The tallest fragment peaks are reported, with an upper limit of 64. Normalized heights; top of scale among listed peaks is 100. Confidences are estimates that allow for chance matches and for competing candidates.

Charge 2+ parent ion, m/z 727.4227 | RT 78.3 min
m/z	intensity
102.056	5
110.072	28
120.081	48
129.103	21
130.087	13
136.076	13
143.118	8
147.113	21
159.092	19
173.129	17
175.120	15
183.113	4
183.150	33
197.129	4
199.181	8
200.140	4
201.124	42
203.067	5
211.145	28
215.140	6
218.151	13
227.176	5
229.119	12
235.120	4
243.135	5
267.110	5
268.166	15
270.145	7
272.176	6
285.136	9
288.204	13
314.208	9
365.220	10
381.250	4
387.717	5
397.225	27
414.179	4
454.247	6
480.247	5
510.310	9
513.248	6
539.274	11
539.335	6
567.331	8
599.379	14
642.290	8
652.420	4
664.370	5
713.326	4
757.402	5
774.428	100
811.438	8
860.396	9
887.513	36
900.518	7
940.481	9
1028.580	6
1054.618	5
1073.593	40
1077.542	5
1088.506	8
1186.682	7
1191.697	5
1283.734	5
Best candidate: GLPLWLPNGAFIR (0.99)
Calculated mass: 1452.8242 Da
Mass error: +4.6 ppm
Cleavages seen: 7 of 12
Peak labels:
ion	m/z
y7+	774.43
Imm-F	120.08
y9+	1073.59
y8+	887.51
int(PLW)	397.23
Imm-W	159.09
b3+	268.17
y1+	175.12
y2+	288.20
int(LPLW)	510.31
b5+	567.33
a2+	143.12
y10+	1186.68
a5+	539.34
y11+	1283.73
y7-NH3+	757.40
y7++	387.72
b4+	381.25

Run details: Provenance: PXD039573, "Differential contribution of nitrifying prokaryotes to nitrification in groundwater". The peptides come from proteins digested with trypsin. The fragmentation method was HCD, and the measurements were made on Q Exactive HF.